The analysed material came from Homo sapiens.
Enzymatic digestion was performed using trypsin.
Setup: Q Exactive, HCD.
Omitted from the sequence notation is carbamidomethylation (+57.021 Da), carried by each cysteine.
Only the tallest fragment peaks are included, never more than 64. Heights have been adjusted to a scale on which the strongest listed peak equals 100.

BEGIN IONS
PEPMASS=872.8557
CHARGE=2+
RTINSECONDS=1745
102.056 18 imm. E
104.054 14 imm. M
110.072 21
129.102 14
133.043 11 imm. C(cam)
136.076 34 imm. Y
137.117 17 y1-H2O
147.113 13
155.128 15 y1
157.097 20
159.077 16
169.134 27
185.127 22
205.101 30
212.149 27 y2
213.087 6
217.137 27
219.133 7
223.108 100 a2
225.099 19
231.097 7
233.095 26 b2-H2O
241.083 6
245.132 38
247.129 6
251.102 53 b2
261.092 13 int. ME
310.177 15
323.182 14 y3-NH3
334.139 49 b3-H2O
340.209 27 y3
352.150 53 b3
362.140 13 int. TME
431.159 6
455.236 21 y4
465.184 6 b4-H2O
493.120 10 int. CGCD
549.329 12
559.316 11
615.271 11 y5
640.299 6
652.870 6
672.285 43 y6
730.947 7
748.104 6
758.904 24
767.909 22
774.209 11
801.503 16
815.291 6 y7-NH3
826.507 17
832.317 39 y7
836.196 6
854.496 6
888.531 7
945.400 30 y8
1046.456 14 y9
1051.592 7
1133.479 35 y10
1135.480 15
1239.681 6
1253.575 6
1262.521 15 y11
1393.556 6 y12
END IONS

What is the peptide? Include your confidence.
SYTMESTLCGCDQGK(+8), 0.99

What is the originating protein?
Cytosolic carboxypeptidase 1 (AGTPBP1, Q9UPW5), residues 1098 to 1112.

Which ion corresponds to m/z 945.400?
m/z 945.400 is due to y8, that is, the last 8 residues (LCGCDQGK), charge 1+.

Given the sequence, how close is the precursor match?
The m/z should be 872.8570 in theory, so the error is -1.4 ppm.

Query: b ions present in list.
b2 and b3.